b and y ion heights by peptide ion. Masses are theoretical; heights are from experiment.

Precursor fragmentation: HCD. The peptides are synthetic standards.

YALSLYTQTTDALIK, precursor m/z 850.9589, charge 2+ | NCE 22
147.11 17 y1
235.11 38 b2
260.20 16 y2
348.19 27 b3
373.28 11 y3
435.22 36 b4
444.32 9 y4
548.31 38 b5
559.34 9 y5
577.31 2 y10^2
633.85 3 y11^2
660.39 14 y6
677.37 6 y12^2
711.37 23 b6
733.91 42 y13^2
761.44 29 y7
769.43 3 y14^2
812.42 7 b7
889.50 27 y8
940.48 6 b8
990.55 73 y9
1041.53 3 b9
1153.61 100 y10
1257.60 3 b11
1266.69 26 y11
1328.64 3 b12
1353.73 35 y12
1441.72 5 b13
1466.81 5 y13
1554.81 5 b14

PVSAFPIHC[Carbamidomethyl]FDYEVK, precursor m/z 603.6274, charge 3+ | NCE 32
147.11 42 y1
197.13 46 b2
246.18 51 y2
284.16 7 b3
355.20 7 b4
375.22 4 y3
425.23 3 b8^2
502.27 14 b5
538.29 28 y4
549.24 47 y8^2
599.32 5 b6
605.78 4 y9^2
636.30 6 b11^2
654.31 100 y10^2
727.84 43 y11^2
763.36 5 y12^2
800.38 16 y6
806.88 82 y13^2
856.41 20 y14^2
960.41 45 y7
1097.47 48 y8
1210.56 5 y9
1307.61 53 y10

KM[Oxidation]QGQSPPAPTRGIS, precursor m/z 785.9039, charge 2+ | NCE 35
276.14 15 b2
399.73 2 y8^2
404.20 4 b3
432.26 4 y4
448.25 17 y9^2
533.30 2 y5
584.31 3 y12^2
589.28 4 b5
630.36 42 y6
648.33 5 b12^2
676.31 8 b6
676.84 2 b13^2
701.39 15 y7
721.86 1 y14^2
733.38 6 b14^2
798.45 24 y8
895.50 100 y9
941.45 4 b9
982.53 35 y10
1110.59 6 y11
1167.61 20 y12
1295.67 13 y13

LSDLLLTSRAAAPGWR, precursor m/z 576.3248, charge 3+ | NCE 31
175.12 4 y1
201.12 12 b2
258.14 1 y4^2
316.15 18 b3
429.23 7 b4
486.26 6 y9^2
515.27 7 y4
536.79 19 y10^2
542.32 2 b5
586.31 3 y5
593.33 45 y11^2
649.87 49 y12^2
706.41 24 y13^2
728.38 3 y7
763.93 62 y14^2
807.44 100 y15^2
843.48 6 b8